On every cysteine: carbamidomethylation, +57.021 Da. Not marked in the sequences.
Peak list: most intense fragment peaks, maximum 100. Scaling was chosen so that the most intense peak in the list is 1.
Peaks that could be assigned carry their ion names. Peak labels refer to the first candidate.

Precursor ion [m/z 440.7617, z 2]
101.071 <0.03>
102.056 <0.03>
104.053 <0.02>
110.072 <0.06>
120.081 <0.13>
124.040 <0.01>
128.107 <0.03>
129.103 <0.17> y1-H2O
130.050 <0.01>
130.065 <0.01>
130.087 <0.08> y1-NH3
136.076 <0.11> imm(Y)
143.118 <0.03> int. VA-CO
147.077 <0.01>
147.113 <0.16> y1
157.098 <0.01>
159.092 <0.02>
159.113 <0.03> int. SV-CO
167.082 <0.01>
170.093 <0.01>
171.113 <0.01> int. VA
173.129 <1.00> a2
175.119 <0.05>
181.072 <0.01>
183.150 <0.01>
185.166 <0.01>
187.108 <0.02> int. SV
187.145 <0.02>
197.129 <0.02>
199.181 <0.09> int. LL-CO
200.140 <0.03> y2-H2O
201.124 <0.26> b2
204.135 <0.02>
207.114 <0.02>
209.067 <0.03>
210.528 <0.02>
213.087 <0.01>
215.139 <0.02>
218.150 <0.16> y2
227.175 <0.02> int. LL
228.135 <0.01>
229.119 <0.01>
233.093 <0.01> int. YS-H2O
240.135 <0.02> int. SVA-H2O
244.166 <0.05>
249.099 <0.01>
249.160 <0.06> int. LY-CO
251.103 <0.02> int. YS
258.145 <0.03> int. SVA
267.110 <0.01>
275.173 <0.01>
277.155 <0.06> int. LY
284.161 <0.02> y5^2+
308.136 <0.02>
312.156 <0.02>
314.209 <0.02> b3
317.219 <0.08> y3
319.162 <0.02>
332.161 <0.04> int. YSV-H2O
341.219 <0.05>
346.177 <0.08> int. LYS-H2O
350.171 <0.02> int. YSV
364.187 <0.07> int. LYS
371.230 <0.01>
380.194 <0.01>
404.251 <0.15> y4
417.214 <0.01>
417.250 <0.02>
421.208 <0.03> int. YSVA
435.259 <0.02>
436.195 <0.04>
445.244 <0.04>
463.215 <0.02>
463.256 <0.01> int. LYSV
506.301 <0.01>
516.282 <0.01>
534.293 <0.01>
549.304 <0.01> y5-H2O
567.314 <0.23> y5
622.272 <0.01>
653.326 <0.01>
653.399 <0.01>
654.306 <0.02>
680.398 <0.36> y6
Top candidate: SLLYSVAK, 99%
Mods: none; Monoisotopic mass: 879.5066 Da; Mass error: +2.6 ppm; Intensity explained: 76%; Backbone bonds with an ion: 6 of 7; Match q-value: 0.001; Source protein: Malate dehydrogenase (LOC116288374, A0A6P8HEL0); Position in protein: 19-26; Precursor neutral mass: 879.509 Da; Peptide ends: one end was not made by the enzyme

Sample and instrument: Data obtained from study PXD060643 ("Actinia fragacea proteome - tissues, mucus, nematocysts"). The sample comes from Actinia fragacea. Experimental condition: extract: SDT buffer protein extract, trypsin digest. For digestion, trypsin was used. Instrument = Q Exactive HF; fragmentation = HCD.